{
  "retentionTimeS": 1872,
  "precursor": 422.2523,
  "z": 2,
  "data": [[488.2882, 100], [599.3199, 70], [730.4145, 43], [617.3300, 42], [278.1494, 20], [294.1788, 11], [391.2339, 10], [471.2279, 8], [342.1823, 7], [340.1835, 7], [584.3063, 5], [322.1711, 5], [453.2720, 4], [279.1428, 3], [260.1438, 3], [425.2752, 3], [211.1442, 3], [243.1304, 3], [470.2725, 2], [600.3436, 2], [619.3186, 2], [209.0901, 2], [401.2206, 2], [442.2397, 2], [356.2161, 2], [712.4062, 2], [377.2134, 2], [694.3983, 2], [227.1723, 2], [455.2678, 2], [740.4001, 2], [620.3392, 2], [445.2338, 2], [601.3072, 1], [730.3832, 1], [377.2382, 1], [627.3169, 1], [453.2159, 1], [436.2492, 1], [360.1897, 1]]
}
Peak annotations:
- internal PI, 211.14
- b(2), 227.17
- internal LE, 243.13
- y(2)-H2O, 260.14
- y(2), 278.15
- internal LEP, 340.18
- internal PIM, 342.18
- b(3), 356.22
- y(3), 391.23
- a(4), 425.28
- b(4), 453.27
- internal EPIM, 471.23
- y(4), 488.29
- y(5)-H2O, 599.32
- y(5), 617.33
- y(6)-H2O, 712.41
- y(6), 730.41
Proposed sequence: LLEPIMK
Estimated probability: 0.99
Not ruled out: -
Modified residues: none | Matched intensity: 86% | Source protein: Elongation factor G (fusA, B8H414) | Position in protein: 601-607 | Organism: Caulobacter vibrioides | Measured neutral mass: 842.490 Da | Stretches of unproven order: M6-K7

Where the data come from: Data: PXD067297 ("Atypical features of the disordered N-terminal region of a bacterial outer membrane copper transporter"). The sample material stems from Caulobacter vibrioides NA1000. Periplasmic/OM extraction with Zwittergent, FASP digestion with trypsin or trypsin/Glu-C, nanoElute C18 column, timsTOF Pro PASEF, Mascot search. Sample conditions: strain: NA1000; medium: PYE. Proteolysis was carried out with trypsin. Acquired on timsTOF Pro.